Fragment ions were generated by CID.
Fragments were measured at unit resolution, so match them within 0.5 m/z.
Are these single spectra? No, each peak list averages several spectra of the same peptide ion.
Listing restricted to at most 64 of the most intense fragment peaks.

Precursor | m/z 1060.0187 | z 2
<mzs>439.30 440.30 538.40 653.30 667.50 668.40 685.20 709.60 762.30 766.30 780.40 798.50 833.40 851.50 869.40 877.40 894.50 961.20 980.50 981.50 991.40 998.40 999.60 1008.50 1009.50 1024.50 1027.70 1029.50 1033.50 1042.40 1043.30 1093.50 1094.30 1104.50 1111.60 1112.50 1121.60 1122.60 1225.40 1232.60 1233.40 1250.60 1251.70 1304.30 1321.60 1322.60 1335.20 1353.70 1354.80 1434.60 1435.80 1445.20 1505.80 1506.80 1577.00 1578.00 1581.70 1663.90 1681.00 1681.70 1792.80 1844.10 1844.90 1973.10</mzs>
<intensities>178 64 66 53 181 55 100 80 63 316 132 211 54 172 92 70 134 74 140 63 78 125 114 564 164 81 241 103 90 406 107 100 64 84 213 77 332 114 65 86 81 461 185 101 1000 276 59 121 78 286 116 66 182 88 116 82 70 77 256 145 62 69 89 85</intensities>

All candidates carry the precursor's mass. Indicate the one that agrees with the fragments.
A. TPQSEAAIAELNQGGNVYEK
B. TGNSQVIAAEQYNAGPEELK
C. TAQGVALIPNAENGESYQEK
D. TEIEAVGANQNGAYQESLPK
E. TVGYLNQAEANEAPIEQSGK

(A)

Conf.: confident, 99%
Peaks accounted for:
ion	m/z
y3	439.30
y4	538.40
y7	766.30
y8	894.50
y9	1008.50
y10	1121.60
y11	1250.60
y12	1321.60
y14	1505.80
y15	1577.00
y17	1792.80
y18++	961.20
b7	685.20
b8	798.50
b9	869.40
b10	998.40
b11	1111.60
b13	1353.70
b16	1581.70
b17	1681.00
b18	1844.10
b19	1973.10
y8-NH3	877.40
y9-NH3	991.40
y10-NH3	1104.50
y11-H2O	1232.60
b8-H2O	780.40
b9-H2O	851.50
b10-H2O	980.50
b11-H2O	1093.50
b17-NH3	1663.90
y3 isotope	440.30
y9 isotope	1009.50
b11-H2O isotope	1094.30
b11 isotope	1112.50
y10 isotope	1122.60
y11-H2O isotope	1233.40
y11 isotope	1251.70
y12 isotope	1322.60
b13 isotope	1354.80
y14 isotope	1506.80
y15 isotope	1578.00
b18 isotope	1844.90